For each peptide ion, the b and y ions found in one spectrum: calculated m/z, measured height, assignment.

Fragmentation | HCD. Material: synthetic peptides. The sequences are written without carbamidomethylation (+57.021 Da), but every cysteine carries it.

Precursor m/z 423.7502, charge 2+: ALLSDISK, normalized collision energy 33
147.1128:42 (y1)
185.1284:35 (b2)
234.1448:56 (y2)
347.2289:25 (y3)
462.2558:16 (y4)
549.2878:65 (y5)
662.3719:100 (y6)
775.4560:6 (y7)

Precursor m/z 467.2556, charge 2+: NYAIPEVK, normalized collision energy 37
147.1128:15 (y1)
236.6419:2 (y4^2)
246.1812:55 (y2)
278.1135:19 (b2)
349.1506:14 (b3)
375.2238:7 (y3)
472.2766:100 (y4)
585.3607:15 (y5)
656.3978:13 (y6)

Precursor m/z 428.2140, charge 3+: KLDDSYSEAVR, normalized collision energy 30
175.1190:51 (y1)
242.1863:2 (b2)
274.1874:14 (y2)
345.2245:73 (y3)
357.2133:13 (b3)
472.2402:13 (b4)
474.2671:54 (y4)
559.2722:33 (b5)
561.2991:100 (y5)
722.3356:11 (b6)
724.3624:3 (y6)
809.3676:2 (b7)

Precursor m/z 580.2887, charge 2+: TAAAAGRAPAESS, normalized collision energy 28
106.0499:7 (y1)
173.0921:100 (b2)
193.0819:58 (y2)
244.1292:91 (b3)
315.1663:51 (b4)
322.1245:7 (y3)
335.6852:2 (b8^2)
384.2116:3 (b9^2)
386.2034:24 (b5)
419.7301:4 (b10^2)
423.2092:4 (y9^2)
458.7278:6 (y10^2)
484.2514:27 (b11^2)
490.2144:29 (y5)
494.2463:23 (y11^2)
527.7675:14 (b12^2)
529.7649:2 (y12^2)
561.2515:9 (y6)
599.3260:13 (b7)
670.3631:34 (b8)
717.3526:5 (y7)
767.4158:2 (b9)
774.3741:71 (y8)
838.4530:17 (b10)
845.4112:71 (y9)
916.4483:49 (y10)
967.4955:43 (b11)
987.4854:57 (y11)
1054.5276:2 (b12)
1058.5225:2 (y12)

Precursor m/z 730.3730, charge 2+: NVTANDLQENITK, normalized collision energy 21
147.1128:6 (y1)
214.1186:66 (b2)
248.1605:21 (y2)
315.1663:17 (b3)
361.2445:4 (y3)
386.2034:9 (b4)
475.2875:9 (y4)
500.2463:6 (b5)
537.7749:4 (y9^2)
604.3301:13 (y5)
623.8173:60 (y11^2)
673.3515:6 (y12^2)
728.3574:4 (b7)
732.3887:19 (y6)
845.4727:15 (y7)
856.4159:4 (b8)
960.4996:17 (y8)
985.4585:4 (b9)
1074.5426:40 (y9)
1099.5015:2 (b10)
1145.5797:36 (y10)
1212.5854:9 (b11)
1246.6273:100 (y11)